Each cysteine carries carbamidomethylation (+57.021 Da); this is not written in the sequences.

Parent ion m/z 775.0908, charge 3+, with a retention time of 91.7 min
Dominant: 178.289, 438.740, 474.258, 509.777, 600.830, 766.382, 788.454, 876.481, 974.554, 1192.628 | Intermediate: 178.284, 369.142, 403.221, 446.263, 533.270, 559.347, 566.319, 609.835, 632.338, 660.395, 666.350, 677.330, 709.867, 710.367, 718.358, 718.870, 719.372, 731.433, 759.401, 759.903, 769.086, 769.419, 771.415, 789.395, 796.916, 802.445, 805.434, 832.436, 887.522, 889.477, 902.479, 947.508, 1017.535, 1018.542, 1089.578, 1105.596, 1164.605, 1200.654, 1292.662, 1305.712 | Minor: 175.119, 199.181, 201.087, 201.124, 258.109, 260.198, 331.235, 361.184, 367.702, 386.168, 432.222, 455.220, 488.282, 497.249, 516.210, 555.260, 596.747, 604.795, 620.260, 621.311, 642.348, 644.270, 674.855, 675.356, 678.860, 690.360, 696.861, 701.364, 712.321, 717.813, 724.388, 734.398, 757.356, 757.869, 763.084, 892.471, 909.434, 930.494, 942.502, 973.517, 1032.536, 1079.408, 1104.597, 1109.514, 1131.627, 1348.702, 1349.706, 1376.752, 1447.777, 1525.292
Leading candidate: HNIANALAAAALSMSVGATLDAIK
Estimated confidence: confident, 99%
Modifications: none | Chemical formula: C100H171N29O32S | Calculated mass: 2322.2366 Da | Backbone bonds with an ion: 17 of 23 | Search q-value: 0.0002 | Source protein: UDP-N-acetylmuramoyl-tripeptide--D-alanyl-D-alanine ligase (murF, P11880) | Location: 281-304 | Protein's organism: Escherichia coli | Neutral mass: 2322.251 Da
Peak assignments:
201.124: LS internal
260.198: y(2)
331.235: y(3)
367.702: b(7)^2
403.221: b(8)^2
438.740: b(9)^2
446.263: y(4)
474.258: b(10)^2
509.777: b(11)^2
559.347: y(5)
566.319: b(12)^2
600.830: b(13)-18^2
609.835: b(13)^2
621.311: b(6)
660.395: y(6)
666.350: b(14)-18^2
675.356: b(14)^2
709.867: b(15)-18^2
710.367: b(15)-18^2 isotope
718.870: b(15)^2
719.372: b(15)^2 isotope
731.433: y(7)
734.398: b(7)
759.401: b(16)-18^2
759.903: b(16)-18^2 isotope
769.086: precursor-18^3
769.419: precursor-17^3
788.454: y(8)
796.916: b(17)^2
805.434: b(8)
832.436: b(18)^2
887.522: y(9)
947.508: b(10)
974.554: y(10)
1018.542: b(11)
1032.536: b(22)^2
1105.596: y(11)
1131.627: b(12)
1192.628: y(12)
1200.654: b(13)-18
1305.712: y(13)
1349.706: b(14)
1376.752: y(14)
1447.777: y(15)

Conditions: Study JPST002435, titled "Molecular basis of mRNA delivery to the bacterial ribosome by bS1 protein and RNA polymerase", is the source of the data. Sample species: Escherichia coli. Sample details: fraction: peptide SEC fraction 7. Proteolytic enzyme: trypsin. Mass spectrometer Orbitrap Fusion Lumos, fragmentation HCD.